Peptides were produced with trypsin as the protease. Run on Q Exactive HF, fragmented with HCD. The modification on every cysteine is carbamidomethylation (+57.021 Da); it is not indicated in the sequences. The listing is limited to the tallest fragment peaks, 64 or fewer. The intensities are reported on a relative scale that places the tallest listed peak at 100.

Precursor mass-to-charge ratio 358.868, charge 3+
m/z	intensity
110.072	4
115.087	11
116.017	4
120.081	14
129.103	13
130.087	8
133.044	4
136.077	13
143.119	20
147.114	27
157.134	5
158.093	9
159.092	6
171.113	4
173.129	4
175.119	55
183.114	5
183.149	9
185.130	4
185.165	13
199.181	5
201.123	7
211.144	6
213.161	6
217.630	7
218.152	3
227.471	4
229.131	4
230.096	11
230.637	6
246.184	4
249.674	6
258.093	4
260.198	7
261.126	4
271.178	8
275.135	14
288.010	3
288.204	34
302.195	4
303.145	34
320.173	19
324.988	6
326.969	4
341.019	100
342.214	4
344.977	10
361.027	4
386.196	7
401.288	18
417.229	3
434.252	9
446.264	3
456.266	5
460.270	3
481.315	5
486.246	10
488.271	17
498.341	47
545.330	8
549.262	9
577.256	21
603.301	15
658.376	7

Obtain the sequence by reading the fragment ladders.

A neutral mass of 1073.582 Da follows from the precursor at m/z 358.868 with charge 3+.

With water plus a proton (19.018) as the starting point, the y ladder from the C-terminus reads:
y1 175.119: +156.101 = R
y2 288.204: +113.085 = L/I
y3 401.288: +113.084 = L/I
y4 498.341: +97.053 = P
y5 658.376: +160.035 = C(+57.02)
What is left from the last y ion to MH+: 416.21 = an open gap

The b-ion series, read from the N-terminus, with a start of 1.007 (one proton):
b2 320.173: +319.166 = perhaps R + Y (order unknown)
b3 417.229: +97.056 = P
b4 577.256: +160.027 = C(+57.02)

Putting the steps together: [gap 319.166]PCPLLR. This is not a full sequence. L stands for leucine or isoleucine, which have the same mass.

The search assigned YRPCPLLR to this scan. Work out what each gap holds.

- YR: calculated 319.164, observed 319.166
Total: 1073.580 Da calculated, 1073.582 Da from the precursor.

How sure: very high, 99%
Explained peaks:
m/z 133.044: immonium C(cam)
m/z 136.077: immonium Y
m/z 158.093: y1-NH3
m/z 175.119: y1
m/z 249.674: y4++
m/z 271.178: y2-NH3
m/z 288.204: y2
m/z 303.145: b2-NH3
m/z 320.173: b2
m/z 401.288: y3
m/z 417.229: b3
m/z 456.266: y7++
m/z 481.315: y4-NH3
m/z 498.341: y4
m/z 549.262: a4
m/z 577.256: b4
m/z 658.376: y5